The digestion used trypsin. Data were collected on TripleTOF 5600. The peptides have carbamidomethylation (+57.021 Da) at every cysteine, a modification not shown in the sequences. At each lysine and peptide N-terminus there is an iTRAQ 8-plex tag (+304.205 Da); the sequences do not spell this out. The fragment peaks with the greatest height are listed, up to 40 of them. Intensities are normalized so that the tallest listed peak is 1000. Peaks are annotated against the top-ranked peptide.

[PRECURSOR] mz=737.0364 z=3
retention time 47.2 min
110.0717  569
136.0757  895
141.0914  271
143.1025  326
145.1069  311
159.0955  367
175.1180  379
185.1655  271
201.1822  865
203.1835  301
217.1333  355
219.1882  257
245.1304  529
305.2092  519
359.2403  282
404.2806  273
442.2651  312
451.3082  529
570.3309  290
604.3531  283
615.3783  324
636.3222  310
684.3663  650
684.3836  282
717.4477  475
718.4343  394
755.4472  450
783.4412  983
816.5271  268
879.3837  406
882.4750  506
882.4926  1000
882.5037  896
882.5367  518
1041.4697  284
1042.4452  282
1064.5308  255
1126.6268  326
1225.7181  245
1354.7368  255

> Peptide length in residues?
It has 16 residues.

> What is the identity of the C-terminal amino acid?
L/I = leucine or isoleucine.

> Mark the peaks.
- 442.2651: b1 +H
- 570.3309: b2 +Q
- 684.3663: b3 +N
- 783.4412: b4 +V
- 882.5037: b5 +V
- 1126.6268: b7 +PF
- 1225.7181: b8 +V
- 1354.7368: b9 +E
- 604.3531: b8-H2O++
- 755.4472: a4
- 110.0717: imm(H)
- 136.0757: imm(Y)
- 305.2092: cleaved tag

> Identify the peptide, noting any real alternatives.
HQNVVPFVEAMYNDEL
ID confidence: 99%

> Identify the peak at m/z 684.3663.
For m/z 684.3663, the assignment is b3: the first 3 residues (HQN), charge 1+.